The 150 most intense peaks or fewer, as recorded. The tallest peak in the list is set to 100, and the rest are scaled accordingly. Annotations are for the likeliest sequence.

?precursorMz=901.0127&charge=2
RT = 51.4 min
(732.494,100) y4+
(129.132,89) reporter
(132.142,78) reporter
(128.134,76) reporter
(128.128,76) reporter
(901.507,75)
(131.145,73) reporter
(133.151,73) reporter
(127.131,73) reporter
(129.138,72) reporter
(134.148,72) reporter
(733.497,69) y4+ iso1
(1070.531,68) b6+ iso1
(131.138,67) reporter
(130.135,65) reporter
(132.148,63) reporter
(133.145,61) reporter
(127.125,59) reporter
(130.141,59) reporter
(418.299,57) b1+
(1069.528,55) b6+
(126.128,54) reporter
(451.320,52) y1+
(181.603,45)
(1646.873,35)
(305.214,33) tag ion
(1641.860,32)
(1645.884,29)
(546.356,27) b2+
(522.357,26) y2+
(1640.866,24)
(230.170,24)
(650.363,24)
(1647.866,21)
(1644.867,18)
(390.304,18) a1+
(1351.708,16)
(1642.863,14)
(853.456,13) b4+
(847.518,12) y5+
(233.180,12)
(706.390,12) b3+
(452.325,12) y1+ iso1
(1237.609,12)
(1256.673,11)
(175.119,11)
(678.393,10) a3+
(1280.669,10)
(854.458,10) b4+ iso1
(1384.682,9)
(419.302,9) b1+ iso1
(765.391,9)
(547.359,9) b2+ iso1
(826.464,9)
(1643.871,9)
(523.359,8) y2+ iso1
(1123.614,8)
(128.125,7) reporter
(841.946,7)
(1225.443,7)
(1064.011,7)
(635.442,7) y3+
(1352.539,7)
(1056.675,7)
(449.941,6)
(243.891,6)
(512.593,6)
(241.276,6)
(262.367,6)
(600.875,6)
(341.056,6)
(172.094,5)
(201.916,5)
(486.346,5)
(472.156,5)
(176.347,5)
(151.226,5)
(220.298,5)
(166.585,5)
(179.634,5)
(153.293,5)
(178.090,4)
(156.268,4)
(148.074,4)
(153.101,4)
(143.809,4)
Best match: (+304.21)-LQC(+57.02)FTDPLAK(+304.21) (99%)
Modifications: a TMTpro tag on the N-terminus, carbamidomethylation on C3 and a TMTpro tag on K10
Elemental formula: C69[13C]14H135N15[15N]4O22S
Precursor mass error: +0.4 ppm
Matched intensity: 74%
Source protein: DNA replication licensing factor MCM4 (Mcm4, P49717)
Location: 169-178
Observed mass: 1800.011 Da

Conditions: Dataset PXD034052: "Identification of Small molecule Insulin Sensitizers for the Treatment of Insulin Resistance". Organism: Mus musculus. Sample conditions: multiplex: pooled TMTpro-16plex channels of mixed experimental conditions. The proteins underwent trypsin digestion. Note that the data were acquired on Orbitrap Eclipse with HCD fragmentation.